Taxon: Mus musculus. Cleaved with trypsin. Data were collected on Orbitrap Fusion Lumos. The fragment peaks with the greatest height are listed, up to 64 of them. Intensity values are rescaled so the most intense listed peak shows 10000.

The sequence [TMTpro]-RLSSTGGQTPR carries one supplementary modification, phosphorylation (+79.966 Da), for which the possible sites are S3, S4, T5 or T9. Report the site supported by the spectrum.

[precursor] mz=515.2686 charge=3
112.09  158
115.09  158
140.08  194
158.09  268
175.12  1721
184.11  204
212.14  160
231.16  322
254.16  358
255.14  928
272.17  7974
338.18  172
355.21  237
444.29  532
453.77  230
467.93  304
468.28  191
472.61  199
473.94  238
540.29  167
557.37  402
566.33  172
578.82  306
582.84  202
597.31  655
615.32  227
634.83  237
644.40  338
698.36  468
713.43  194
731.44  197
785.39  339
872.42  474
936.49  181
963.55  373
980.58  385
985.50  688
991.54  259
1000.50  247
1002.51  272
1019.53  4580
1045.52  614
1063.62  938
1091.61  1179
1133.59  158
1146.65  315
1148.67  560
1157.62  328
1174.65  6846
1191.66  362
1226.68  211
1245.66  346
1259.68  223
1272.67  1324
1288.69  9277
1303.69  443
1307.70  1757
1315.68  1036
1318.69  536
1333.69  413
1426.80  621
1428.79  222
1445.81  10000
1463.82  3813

The residue carrying it is T9: [TMTpro]-RLSSTGGQT[Phospho]PR. Take b6++ at 453.77, b7 at 963.55 and b8 at 1091.61: this evidence fits T9 and not T5. T9, not S4, is consistent with b6++ at 453.77, b7 at 963.55 and b8 at 1091.61. It is T9, and not S3, that fits b6++ at 453.77, b7 at 963.55 and b8 at 1091.61.

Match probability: 99%
Fragment assignments: 112.09 immonium R-NH3 | 158.09 y1-NH3 | 175.12 y1 | 231.16 b1++ | 254.16 y2-H2O | 255.14 y2-NH3 | 272.17 y2 | 355.21 y3-H3PO4 | 453.77 b6++ | 540.29 y5-H3PO4 | 557.37 b2-NH3 | 597.31 y6-H3PO4 | 644.40 b3-NH3 | 698.36 y7-H3PO4 | 731.44 b4-NH3 | 785.39 y8-H3PO4 | 872.42 y9-H3PO4 | 963.55 b7 | 985.50 y10-H3PO4 | 1063.62 a8 | 1091.61 b8 | 1174.65 b9-H3PO4